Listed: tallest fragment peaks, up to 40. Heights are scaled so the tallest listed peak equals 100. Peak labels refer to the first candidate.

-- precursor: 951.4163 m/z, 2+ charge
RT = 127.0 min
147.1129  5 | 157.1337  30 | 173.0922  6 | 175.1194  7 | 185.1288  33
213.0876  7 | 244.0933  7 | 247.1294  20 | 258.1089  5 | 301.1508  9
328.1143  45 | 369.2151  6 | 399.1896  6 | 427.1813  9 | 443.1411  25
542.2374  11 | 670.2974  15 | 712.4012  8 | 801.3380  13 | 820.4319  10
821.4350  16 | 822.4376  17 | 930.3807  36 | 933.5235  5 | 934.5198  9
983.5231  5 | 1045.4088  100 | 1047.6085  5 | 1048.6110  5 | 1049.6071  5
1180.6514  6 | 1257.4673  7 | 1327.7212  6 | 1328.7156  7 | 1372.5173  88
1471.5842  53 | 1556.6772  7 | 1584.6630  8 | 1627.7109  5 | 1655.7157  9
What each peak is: 247.1294: y2 | 542.2374: b4 | 670.2974: b5 | 801.3380: b6 | 930.3807: b7 | 1045.4088: b8 | 1372.5173: b11 | 1471.5842: b12 | 1584.6630: b13 | 1655.7157: b14 | 1556.6772: a13 | 1627.7109: a14 | 157.1337: IA-CO internal | 185.1288: IA internal | 213.0876: DP internal | 258.1089: EQ internal | 328.1143: DPD internal | 427.1813: PDDV internal | 443.1411: DPDD internal
Peptide: C(+39.99)RLEQMEDPDDVIALD (leaning, 70%)
Observed mass: 1900.818 Da

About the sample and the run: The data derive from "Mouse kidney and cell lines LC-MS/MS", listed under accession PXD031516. The sample was sourced from Mus musculus. Sample conditions: genotype: wild type. The digesting enzyme was trypsin. Fragmentation | HCD.